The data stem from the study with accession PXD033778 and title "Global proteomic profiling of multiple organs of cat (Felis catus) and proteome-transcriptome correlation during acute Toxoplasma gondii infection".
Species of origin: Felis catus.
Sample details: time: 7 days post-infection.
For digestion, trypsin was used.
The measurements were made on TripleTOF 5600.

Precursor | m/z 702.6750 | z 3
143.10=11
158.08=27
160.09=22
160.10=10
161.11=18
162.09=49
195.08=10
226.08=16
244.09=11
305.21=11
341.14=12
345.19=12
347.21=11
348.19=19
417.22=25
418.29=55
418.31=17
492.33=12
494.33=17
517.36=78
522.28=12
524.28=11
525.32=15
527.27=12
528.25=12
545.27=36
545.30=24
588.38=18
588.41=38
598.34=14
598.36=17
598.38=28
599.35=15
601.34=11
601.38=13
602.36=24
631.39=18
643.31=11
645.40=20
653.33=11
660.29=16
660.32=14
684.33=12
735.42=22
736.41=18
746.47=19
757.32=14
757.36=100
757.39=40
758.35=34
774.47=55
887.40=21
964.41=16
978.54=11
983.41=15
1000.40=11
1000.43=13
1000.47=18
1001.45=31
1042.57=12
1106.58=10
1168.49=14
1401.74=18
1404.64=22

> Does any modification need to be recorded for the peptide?
Yes, modified as follows: an iTRAQ 8-plex tag on the N-terminus and oxidation on M6.

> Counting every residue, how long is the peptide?
A total of 17 residues.

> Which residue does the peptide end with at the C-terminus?
Arginine (R).

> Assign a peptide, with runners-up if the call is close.
[+304.2054]-LVAGEM[+15.9949]GQNEPDQGGQR (0.99)

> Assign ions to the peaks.
417.22: y_4, 757.36: y_7, 1000.43: y_9, 418.29: b_1, 517.36: b_2, 588.41: b_3, 774.47: b_5, 978.54: b_7, 1106.58: b_8, 528.25: y_5-NH3, 983.41: y_9-NH3, 1168.49: y_11-NH3, 341.14: int(NEP), 305.21: cleaved tag